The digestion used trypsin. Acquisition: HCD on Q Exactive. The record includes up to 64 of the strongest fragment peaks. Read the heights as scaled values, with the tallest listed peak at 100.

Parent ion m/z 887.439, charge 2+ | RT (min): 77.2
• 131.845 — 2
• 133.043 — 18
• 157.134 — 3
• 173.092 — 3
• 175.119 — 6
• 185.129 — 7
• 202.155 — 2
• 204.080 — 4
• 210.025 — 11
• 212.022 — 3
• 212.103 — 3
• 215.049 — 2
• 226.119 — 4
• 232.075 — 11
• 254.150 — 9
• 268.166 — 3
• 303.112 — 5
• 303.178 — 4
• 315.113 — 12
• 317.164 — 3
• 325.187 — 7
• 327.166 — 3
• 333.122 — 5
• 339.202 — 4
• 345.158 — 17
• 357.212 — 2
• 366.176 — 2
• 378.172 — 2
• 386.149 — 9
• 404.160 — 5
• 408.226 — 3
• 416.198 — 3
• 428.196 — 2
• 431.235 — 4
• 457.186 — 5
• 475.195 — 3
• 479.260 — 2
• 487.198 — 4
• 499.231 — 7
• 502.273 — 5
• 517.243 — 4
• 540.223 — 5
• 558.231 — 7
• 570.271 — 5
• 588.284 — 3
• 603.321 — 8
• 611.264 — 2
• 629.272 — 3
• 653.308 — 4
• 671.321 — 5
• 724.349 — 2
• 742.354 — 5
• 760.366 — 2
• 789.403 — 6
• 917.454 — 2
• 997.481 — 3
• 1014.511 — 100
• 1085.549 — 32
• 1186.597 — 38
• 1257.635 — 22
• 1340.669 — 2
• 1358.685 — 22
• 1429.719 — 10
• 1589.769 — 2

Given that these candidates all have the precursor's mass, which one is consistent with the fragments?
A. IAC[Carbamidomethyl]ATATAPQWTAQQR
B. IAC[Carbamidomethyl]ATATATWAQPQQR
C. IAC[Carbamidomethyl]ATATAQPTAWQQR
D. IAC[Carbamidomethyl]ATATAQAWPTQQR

A, peptide IAC[Carbamidomethyl]ATATAPQWTAQQR. Totals of matched b and y ions: 19 for A, 16 for B, 17 for C and 16 for D.

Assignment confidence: 0.99
Peaks accounted for: 175.119 [y1], 303.178 [y2], 431.235 [y3], 502.273 [y4], 603.321 [y5], 789.403 [y6], 917.454 [y7], 1014.511 [y8], 1085.549 [y9], 1186.597 [y10], 1257.635 [y11], 1358.685 [y12], 1429.719 [y13], 185.129 [b2], 345.158 [b3], 416.198 [b4], 517.243 [b5], 588.284 [b6], 760.366 [b8], 997.481 [y8-NH3], 1340.669 [y12-H2O], 499.231 [b5-H2O], 570.271 [b6-H2O], 671.321 [b7-H2O], 742.354 [b8-H2O], 157.134 [a2], 317.164 [a3], 173.092 [internal-AT], 204.080 [internal-AC[Carbamidomethyl]-CO], 226.119 [internal-PQ], 232.075 [internal-AC[Carbamidomethyl]], 303.112 [internal-AC[Carbamidomethyl]A], 315.113 [internal-C[Carbamidomethyl]AT-H2O], 333.122 [internal-C[Carbamidomethyl]AT], 404.160 [internal-AC[Carbamidomethyl]AT], 133.043 [imm(C(cam))]